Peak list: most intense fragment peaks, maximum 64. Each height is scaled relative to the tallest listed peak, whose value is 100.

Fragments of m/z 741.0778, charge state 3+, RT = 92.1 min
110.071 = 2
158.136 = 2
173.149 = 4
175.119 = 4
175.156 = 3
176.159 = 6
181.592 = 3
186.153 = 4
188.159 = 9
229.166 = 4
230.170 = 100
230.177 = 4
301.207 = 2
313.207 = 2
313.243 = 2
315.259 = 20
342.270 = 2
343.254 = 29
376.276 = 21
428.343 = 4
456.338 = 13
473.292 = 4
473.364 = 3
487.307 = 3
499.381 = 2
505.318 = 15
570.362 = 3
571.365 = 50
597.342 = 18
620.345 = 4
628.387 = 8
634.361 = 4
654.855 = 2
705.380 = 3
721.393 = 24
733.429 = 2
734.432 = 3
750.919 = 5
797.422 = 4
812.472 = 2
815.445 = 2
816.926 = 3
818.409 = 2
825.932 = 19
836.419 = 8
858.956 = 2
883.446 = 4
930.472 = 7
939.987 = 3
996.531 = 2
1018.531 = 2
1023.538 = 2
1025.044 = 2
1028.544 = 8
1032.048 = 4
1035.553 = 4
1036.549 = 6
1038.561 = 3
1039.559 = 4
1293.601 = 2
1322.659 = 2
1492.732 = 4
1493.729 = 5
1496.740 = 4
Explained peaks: 376.276 is y1; 505.318 is y2; 634.361 is y3; 721.393 is y4; 836.419 is y5; 597.342 is y6^2; 654.855 is y7^2; 705.380 is y8^2; 797.422 is y10^2; 825.932 is y11^2; 883.446 is y12^2; 939.987 is y13^2; 343.254 is b1; 456.338 is b2; 571.365 is b3; 628.387 is b4; 812.472 is b6; 1028.544 is b8; 750.919 is b10^2; 858.956 is b12^2; 487.307 is y2-H2O; 818.409 is y5-H2O; 816.926 is y11-H2O^2; 315.259 is a1; 428.343 is a2; 473.292 is int(DK[TMT6plex]); 230.170 is whole tag
Likeliest peptide: [TMT6plex]-LLDGPSTDK[TMT6plex]DSEEK[TMT6plex]
Match probability: 99%
PTMs: a TMT 6/10/11-plex tag on the N-terminus, a TMT 6/10/11-plex tag on K9 and a TMT 6/10/11-plex tag on K14
Precursor error: +1.0 ppm
Explained intensity: 75%
Neutral mass: 2220.212 Da

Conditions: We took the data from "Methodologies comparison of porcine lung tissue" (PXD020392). Organism of origin: Sus scrofa domesticus. Recorded for this sample: material: lung tissue; tmt mix: control and hydrogen sulfide inhalation lung samples; fraction: fraction 4. The peptides result from digestion with trypsin. The peptide ions were fragmented by HCD; the mass spectrometer was Orbitrap Fusion Lumos.